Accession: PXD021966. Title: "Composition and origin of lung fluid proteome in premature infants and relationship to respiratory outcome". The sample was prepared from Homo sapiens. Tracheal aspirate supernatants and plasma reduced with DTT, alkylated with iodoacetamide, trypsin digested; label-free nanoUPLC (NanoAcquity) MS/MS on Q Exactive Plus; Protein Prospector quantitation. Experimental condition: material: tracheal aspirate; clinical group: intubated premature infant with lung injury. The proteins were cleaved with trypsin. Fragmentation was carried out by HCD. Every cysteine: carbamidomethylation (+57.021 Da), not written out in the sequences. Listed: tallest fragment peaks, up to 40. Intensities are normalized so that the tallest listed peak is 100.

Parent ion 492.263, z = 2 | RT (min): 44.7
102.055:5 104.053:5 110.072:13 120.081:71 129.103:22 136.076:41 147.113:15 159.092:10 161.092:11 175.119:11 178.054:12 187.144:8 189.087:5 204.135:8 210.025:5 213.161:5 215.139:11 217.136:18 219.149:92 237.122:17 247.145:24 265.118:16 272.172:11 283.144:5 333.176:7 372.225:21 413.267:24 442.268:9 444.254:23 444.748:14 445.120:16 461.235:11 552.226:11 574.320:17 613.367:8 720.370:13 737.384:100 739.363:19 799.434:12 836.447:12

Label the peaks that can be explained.
m/z 147.113: y_1 +K
m/z 204.135: y_2 +G
m/z 333.176: y_3 +E
m/z 461.235: y_4 +Q
m/z 574.320: y_5 +L
m/z 737.384: y_6 +Y
m/z 836.447: y_7 +V
m/z 247.145: b_2 +FV
m/z 129.103: y_1-H2O
m/z 219.149: a_2
m/z 102.055: E immonium
m/z 120.081: F immonium
m/z 136.076: Y immonium

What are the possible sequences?
FVYLQEGK (prob. 0.99)

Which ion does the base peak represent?
The peak at m/z 737.384 is assigned to y_6, which represents the last 6 residues (YLQEGK), charge 1+.

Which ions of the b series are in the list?
b2.